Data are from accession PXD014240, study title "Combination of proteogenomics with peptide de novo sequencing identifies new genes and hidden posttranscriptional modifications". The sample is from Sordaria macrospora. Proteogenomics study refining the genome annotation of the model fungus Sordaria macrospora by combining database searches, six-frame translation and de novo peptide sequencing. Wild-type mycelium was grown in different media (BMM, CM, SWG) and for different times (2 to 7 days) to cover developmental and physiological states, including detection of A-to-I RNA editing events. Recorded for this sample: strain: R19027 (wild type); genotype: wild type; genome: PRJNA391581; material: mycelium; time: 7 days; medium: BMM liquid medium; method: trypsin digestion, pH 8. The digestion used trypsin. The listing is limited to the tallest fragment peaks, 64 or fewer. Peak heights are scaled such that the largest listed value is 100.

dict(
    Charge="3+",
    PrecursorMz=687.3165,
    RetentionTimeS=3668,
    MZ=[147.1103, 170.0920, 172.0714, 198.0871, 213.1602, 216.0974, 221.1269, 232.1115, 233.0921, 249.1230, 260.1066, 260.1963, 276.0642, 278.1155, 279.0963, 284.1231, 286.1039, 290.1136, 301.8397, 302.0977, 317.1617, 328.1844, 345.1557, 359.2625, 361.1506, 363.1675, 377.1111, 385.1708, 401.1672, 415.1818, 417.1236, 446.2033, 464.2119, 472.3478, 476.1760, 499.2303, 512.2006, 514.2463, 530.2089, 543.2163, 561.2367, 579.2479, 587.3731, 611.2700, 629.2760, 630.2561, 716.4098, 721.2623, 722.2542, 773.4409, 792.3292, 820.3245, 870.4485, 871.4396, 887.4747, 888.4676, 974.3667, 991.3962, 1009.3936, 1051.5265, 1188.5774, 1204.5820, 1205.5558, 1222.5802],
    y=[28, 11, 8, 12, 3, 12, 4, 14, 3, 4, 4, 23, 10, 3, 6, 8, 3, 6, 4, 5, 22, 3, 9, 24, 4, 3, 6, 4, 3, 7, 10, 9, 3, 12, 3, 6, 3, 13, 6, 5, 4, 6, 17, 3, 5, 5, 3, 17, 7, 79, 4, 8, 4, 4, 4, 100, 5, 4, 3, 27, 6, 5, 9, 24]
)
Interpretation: GGTFTDC(cam)VGNYN(deam)GEDIVIK
Est. probability: 99%
Other contenders: n/a
PTMs: carbamidomethylation on C7 and deamidation on N12
Chemical formula: C88H134N22O33S
Calculated monoisotopic mass: 2058.9204 Da
Cleavages seen: 14 of 18
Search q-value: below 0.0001
Organism: Sordaria macrospora
Neutral mass: 2058.928 Da
Marked peaks:
147.1103  y(1)
260.1963  y(2)
359.2625  y(3)
472.3478  y(4)
587.3731  y(5)
716.4098  y(6)
773.4409  y(7)
888.4676  y(8)
1051.5265  y(9)
1222.5802  y(11)
216.0974  b(3)
363.1675  b(4)
464.2119  b(5)
579.2479  b(6)
1009.3936  b(10)
870.4485  y(8)-H2O
871.4396  y(8)-NH3
1204.5820  y(11)-H2O
1205.5558  y(11)-NH3
198.0871  b(3)-H2O
345.1557  b(4)-H2O
446.2033  b(5)-H2O
561.2367  b(6)-H2O
721.2623  b(7)-H2O
820.3245  b(8)-H2O
991.3962  b(10)-H2O
172.0714  GN internal
213.1602  IV internal
221.1269  TF-CO internal
232.1115  C(cam)V-CO internal
249.1230  TF internal
260.1066  C(cam)V internal
276.0642  DC(cam) internal
279.0963  YN(deam) internal
302.0977  N(deam)GE internal
328.1844  DIV internal
377.1111  TDC(cam) internal
415.1818  GEDI internal
417.1236  N(deam)GED internal
476.1760  TDC(cam)V internal